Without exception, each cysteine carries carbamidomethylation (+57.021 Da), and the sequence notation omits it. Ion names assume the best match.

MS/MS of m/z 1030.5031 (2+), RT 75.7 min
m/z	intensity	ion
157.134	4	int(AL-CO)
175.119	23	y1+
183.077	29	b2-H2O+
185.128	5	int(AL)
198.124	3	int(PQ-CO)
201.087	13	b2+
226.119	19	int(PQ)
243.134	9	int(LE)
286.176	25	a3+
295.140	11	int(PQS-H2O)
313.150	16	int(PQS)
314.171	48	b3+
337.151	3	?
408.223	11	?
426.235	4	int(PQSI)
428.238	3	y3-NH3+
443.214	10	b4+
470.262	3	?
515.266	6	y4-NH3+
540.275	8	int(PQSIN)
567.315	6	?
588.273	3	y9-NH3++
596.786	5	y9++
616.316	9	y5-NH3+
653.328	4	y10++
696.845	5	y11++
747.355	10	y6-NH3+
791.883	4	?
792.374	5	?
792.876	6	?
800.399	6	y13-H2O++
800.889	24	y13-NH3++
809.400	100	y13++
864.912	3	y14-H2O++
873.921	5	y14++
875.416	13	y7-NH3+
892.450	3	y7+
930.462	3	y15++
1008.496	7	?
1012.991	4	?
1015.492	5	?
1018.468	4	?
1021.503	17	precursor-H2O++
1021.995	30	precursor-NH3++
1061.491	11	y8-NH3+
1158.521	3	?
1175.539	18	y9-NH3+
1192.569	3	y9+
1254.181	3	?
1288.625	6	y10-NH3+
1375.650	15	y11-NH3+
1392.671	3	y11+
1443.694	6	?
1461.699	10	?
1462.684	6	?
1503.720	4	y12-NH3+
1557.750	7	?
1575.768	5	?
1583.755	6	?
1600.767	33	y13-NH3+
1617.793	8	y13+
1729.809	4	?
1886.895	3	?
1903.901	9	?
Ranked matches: {"[Acetyl]-SALEPQSINWQMTSNRR": "very strong, 99%"}
Theoretical neutral mass: 2058.9905 Da
Bond coverage: 8 of 16
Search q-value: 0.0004
Source protein: protein-glutamine gamma-glutamyltransferase (TGM3, F6YMM5)
Position in protein: 2-18
Organism: Equus caballus
Measured neutral mass: 2058.992 Da
Residues whose order the peaks leave open: S1-A2, P5-Q6, N9-W10, Q11-R16

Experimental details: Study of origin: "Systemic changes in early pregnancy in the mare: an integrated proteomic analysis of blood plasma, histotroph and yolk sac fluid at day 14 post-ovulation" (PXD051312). The sample was sourced from Equus caballus. Plasma lysed in Na2CO3 with inhibitors, sonicated, urea/thiourea denatured, reduced (DTT), alkylated (iodoacetamide), Lys-C/trypsin digested, lipids precipitated with formic acid, desalted; processed in batches of 12; LC-MS/MS on Orbitrap (Exactive Plus / Exploris 480). Digested with trypsin. The fragmentation method was HCD.